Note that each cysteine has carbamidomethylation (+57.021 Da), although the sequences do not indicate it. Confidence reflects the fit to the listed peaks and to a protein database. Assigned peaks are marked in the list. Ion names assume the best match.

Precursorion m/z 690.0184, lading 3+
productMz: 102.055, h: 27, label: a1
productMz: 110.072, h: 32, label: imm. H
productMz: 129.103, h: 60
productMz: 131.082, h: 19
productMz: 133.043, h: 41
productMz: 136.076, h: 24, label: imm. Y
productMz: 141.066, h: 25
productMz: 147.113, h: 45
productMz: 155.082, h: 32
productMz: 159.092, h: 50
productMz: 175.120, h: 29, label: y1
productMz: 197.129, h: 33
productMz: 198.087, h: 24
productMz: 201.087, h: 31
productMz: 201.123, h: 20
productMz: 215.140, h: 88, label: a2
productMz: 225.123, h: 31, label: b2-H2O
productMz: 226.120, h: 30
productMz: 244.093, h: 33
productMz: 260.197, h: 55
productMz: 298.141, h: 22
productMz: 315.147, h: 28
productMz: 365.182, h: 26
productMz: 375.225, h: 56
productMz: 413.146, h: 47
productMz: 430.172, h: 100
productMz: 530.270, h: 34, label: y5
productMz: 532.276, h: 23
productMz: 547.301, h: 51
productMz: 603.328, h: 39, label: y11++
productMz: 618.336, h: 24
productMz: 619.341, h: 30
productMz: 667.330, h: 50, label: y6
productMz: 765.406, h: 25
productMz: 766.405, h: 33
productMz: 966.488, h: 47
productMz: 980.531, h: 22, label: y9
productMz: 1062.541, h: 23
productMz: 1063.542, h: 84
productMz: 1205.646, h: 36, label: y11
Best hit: ELGTAEVYPQSLIHSPNGR
Probability correct: 90%
Chemical formula: C90H142N26O30 | Calculated monoisotopic mass: 2067.0385 Da | Bonds covered: 5 of 18 | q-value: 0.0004 | Protein's organism: Neurospora crassa | Precursor neutral mass: 2067.033 Da | Stretches of unproven order: E1-Y8, P9-Q10, S11-I13, S15-G18

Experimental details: Sample species: Neurospora crassa. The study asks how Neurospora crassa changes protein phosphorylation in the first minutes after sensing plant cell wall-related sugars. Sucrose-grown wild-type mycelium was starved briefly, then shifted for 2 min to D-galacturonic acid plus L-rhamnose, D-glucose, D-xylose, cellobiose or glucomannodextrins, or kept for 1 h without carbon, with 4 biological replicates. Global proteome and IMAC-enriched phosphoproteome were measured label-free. Sample details: strain: FGSC 2489; genotype: wild type; medium: Vogel's salts, pre-grown on 2% sucrose; treatment: cellobiose; dose: 0.5%; time: 2 minute. Digestion: trypsin. MS used: Q Exactive.